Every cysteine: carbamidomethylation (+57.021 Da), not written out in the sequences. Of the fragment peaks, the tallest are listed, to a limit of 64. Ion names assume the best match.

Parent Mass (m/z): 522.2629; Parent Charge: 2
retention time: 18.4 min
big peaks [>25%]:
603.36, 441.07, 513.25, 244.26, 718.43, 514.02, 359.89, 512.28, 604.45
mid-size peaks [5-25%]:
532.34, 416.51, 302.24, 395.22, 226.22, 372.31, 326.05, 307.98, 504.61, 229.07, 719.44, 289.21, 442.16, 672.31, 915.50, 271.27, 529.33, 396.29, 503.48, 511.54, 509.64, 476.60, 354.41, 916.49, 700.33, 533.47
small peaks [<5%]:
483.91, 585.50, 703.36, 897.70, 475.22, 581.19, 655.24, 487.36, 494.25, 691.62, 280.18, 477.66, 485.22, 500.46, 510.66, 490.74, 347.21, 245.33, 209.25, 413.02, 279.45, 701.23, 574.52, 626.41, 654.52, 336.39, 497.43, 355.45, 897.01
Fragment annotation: 244.26 is y2 +PK, 372.31 is y3 +K, 532.34 is y4 +C, 603.36 is y5 +A, 302.24 is y5²⁺, 718.43 is y6 +D, 359.89 is y6²⁺, 416.51 is y7²⁺ +L, 512.28 is b5, 672.31 is b6 +C, 226.22 is y2-H2O, 700.33 is y6-H2O, 915.50 is y8-NH3, 494.25 is b5-H2O, 655.24 is b6-NH3, 513.25 is p-H2O²⁺, 533.47 is y4 M+1, 604.45 is y5 M+1, 701.23 is y6-H2O M+1, 719.44 is y6 M+1, 916.49 is y8-NH3 M+1
Proposed sequence: [Gln->pyro-Glu]-QTLDACKPK
Posterior probability: 99%
PTMs: cyclisation to pyroglutamate on the N-terminus | Chemical formula: C44H74N12O15S | Precursor mass error: -0.5 ppm | Intensity explained: 61% | Bonds covered: 6 of 8 | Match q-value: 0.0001 | Measured neutral mass: 1042.511 Da

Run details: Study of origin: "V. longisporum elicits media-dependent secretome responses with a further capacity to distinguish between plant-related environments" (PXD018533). The analysed material came from Verticillium longisporum. Sample details: strain: Vl43; material: culture supernatant (exoproteome); medium: simulated xylem medium; time: 4 days in test medium after 4 days pre-culture. The proteins had been digested by trypsin. Run on LTQ Orbitrap Velos, fragmented with CID. MS2 resolution: low (0.5 m/z tolerance).